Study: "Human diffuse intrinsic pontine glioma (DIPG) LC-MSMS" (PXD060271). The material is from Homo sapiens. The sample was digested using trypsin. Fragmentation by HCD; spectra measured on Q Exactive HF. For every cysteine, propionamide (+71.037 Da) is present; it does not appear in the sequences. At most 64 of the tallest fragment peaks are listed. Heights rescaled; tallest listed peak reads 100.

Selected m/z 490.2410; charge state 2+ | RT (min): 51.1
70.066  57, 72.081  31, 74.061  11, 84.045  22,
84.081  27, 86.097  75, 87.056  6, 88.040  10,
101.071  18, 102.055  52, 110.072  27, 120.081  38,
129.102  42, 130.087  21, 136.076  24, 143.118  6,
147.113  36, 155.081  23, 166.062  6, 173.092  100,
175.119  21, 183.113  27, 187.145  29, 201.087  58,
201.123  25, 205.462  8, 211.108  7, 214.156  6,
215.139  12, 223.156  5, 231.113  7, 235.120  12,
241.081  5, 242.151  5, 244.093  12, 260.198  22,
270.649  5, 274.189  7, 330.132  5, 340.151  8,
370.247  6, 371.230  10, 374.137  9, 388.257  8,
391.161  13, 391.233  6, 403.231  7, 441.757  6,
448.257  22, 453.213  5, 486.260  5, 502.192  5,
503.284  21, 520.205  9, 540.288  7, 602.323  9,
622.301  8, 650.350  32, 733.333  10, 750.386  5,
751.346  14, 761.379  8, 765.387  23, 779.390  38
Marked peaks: 84.05 -> immonium E-H2O | 84.08 -> immonium K-NH3 | 86.10 -> immonium L/I | 88.04 -> immonium D | 101.07 -> immonium Q | 102.06 -> immonium E | 120.08 -> immonium F | 129.10 -> y1-H2O | 130.09 -> y1-NH3 | 147.11 -> y1 | 173.09 -> a2 | 201.09 -> b2 | 260.20 -> y2 | 330.13 -> b3 | 370.25 -> y3-H2O | 371.23 -> y3-NH3 | 388.26 -> y3 | 391.16 -> internal FDQ | 486.26 -> y4-NH3 | 503.28 -> y4 | 520.21 -> internal EFDQ | 650.35 -> y5 | 761.38 -> y6-H2O | 779.39 -> y6
Top hit: AEEFDQIK
ID confidence: 99%
Modifications: none; Theoretical neutral mass: 978.4658 Da; Error: +1.7 ppm; Intensity explained: 56%; Bond coverage: 6 of 7; Species: Homo sapiens